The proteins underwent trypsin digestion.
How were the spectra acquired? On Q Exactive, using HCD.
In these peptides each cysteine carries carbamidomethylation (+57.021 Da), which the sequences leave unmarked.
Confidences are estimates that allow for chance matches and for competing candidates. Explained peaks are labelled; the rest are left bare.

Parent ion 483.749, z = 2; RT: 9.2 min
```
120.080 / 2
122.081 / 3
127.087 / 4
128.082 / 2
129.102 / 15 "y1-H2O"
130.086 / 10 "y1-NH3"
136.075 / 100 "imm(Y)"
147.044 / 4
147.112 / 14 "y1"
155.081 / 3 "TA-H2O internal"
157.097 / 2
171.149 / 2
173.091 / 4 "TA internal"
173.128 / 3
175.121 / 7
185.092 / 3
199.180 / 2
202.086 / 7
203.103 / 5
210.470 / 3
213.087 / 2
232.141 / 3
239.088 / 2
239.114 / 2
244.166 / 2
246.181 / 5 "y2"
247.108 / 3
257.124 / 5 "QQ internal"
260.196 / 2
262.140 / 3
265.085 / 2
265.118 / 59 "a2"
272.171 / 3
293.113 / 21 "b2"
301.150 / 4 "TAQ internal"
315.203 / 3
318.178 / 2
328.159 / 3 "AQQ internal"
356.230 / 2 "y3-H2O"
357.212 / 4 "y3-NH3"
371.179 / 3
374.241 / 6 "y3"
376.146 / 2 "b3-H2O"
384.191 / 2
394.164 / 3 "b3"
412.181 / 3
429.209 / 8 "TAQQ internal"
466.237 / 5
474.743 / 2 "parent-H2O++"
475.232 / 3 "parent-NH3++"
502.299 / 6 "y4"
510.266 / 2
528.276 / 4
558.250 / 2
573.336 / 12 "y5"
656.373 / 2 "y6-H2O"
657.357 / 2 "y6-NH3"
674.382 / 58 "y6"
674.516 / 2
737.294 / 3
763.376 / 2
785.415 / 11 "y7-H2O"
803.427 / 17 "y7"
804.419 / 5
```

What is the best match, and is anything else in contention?
1. YETAQQVK: secure, 99%